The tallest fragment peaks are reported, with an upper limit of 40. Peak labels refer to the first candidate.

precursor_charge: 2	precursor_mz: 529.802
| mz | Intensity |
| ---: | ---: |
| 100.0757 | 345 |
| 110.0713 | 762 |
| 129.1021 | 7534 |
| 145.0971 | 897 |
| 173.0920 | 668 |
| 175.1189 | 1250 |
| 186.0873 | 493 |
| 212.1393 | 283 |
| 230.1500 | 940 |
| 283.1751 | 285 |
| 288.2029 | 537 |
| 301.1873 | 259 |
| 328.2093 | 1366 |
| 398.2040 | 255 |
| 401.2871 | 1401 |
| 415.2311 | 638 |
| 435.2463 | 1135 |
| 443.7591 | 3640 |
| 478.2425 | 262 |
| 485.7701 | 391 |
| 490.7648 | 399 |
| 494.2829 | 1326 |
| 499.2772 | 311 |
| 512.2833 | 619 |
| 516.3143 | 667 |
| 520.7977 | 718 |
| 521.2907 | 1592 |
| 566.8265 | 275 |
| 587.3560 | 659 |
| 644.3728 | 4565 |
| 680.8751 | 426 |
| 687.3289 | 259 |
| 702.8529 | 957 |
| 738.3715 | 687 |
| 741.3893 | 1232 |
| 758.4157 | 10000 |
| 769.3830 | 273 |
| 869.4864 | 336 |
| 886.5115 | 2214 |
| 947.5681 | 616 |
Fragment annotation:
- y1 +R, 175.1189
- y2 +I, 288.2029
- y3 +I, 401.2871
- y4 +D, 516.3143
- y5 +A, 587.3560
- y6 +G, 644.3728
- y7 +N, 758.4157
- y8 +K, 886.5115
- y8²⁺, 443.7591
- y9²⁺ +T, 494.2829
- b2 +AT, 173.0920
- b3 +K, 301.1873
- b4 +N, 415.2311
- y7-NH3, 741.3893
- y8-NH3, 869.4864
- y8-NH3²⁺, 435.2463
- y9-NH3²⁺, 485.7701
- b3-H2O, 283.1751
- b4-NH3, 398.2040
- a2, 145.0971
- parent-H2O²⁺, 520.7977
- parent-NH3²⁺, 521.2907
- internal-TK-H2O, 212.1393
- internal-TK, 230.1500
Suggested sequence: ATKNGADIIR (very strong)
Formula: C44H79N15O15
Monoisotopic mass: 1057.5880 Da
Protein: Large ribosomal subunit protein bL34 (rpmH, B2URJ7)
Location: 24-33
Species: Akkermansia muciniphila
Precursor neutral mass: 1057.589 Da
Residues whose order the peaks leave open: none

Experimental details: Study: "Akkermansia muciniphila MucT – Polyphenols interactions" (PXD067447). Origin (species): Akkermansia muciniphila ATCC BAA-835. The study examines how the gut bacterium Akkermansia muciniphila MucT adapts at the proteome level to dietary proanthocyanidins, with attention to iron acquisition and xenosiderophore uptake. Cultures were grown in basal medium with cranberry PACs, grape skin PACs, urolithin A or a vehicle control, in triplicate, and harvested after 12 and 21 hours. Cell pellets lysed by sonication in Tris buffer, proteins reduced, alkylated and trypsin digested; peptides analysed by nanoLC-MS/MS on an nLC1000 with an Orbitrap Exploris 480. Experimental condition: strain: MucT (ATCC BAA-835); material: cells; medium: basal medium; treatment: vehicle control; time: 21 h. Digestion was done with trypsin. Spectra were acquired by HCD fragmentation; the instrument was Orbitrap Exploris 480.